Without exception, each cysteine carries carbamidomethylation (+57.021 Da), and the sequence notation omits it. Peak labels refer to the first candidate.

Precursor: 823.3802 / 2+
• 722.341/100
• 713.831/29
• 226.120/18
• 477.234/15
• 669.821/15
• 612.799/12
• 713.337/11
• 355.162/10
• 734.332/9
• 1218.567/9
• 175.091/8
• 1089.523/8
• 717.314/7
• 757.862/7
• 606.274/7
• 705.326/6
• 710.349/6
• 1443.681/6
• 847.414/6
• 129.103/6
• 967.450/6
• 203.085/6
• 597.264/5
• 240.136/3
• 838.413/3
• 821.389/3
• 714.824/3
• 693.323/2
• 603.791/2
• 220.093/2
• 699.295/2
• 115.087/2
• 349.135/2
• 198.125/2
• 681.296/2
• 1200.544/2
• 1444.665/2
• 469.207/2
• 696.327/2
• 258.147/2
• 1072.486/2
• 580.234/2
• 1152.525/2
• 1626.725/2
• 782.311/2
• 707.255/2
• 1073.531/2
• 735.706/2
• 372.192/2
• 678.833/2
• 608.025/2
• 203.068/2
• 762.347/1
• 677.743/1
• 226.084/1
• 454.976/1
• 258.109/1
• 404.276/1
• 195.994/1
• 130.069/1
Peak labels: 220.093 [y2], 349.135 [y3], 477.234 [y4], 606.274 [y5], 734.332 [y6], 847.414 [y7], 1089.523 [y9], 1218.567 [y10], 1443.681 [y12], 722.341 [y12++], 757.862 [y13++], 203.085 [b2], 713.831 [b12++], 203.068 [y2-NH3], 717.314 [y6-NH3], 1072.486 [y9-NH3], 1200.544 [y10-H2O], 713.337 [y12-H2O++], 782.311 [b7-NH3], 705.326 [b12-NH3++], 762.347 [b13-NH3++], 175.091 [a2], 198.125 [int(PQ-CO)], 226.120 [int(PQ)], 240.136 [int(EK-H2O)], 258.109 [int(QE)], 258.147 [int(EK)], 355.162 [int(PQE)], 469.207 [int(PQEN)], 597.264 [int(PQENQ)], 710.349 [int(PQENQL)]
Suggested sequence: MAPQENQLQEKENS
Chance of being right: 0.99
Other possibilities: none in contention
Molecular formula: C66H108N20O27S
Calculated mass: 1644.7413 Da
Error: +2.7 ppm
Matched intensity: 78%
Bond coverage: 10 of 13
Source protein: DNA repair protein XRCC4 (XRCC4, Q13426)
Species: Homo sapiens

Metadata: The sample originates from Homo sapiens. Fragmentation | HCD.